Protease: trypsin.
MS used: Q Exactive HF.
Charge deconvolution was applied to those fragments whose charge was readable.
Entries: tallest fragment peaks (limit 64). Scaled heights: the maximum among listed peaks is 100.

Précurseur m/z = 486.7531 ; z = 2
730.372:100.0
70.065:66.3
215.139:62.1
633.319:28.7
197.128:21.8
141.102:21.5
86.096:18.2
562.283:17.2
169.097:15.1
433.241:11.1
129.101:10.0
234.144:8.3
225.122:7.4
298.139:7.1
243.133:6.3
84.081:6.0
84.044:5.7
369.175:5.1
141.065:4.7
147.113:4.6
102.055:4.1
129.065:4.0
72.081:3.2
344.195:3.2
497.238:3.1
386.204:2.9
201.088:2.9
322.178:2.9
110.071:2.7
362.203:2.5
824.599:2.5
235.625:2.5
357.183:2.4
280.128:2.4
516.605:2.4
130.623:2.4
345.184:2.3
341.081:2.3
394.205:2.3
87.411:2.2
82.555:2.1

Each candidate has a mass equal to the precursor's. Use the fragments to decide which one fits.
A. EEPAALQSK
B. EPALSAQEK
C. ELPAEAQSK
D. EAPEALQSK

The peptide is ELPAEAQSK (C). Count of matched b and y ions: 3 for A, 3 for B, 8 for C and 5 for D.

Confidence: 99%
Fragment annotation: 730.372 [y7], 70.065 [Imm-P], 215.139 [a2], 633.319 [y6], 141.102 [int. PA-CO], 86.096 [Imm-L/I], 562.283 [y5], 169.097 [int. PA], 433.241 [y4], 129.101 [y1-H2O], 234.144 [y2], 225.122 [b2-H2O], 298.139 [int. PAE], 243.133 [b2], 84.081 [Imm-K-NH3], 84.044 [Imm-E-H2O], 369.175 [int. PAEA], 147.113 [y1], 102.055 [a1], 344.195 [y3-H2O], 497.238 [int. PAEAQ], 201.088 [int. AE], 322.178 [b3-H2O], 362.203 [y3], 280.128 [int. PAE-H2O]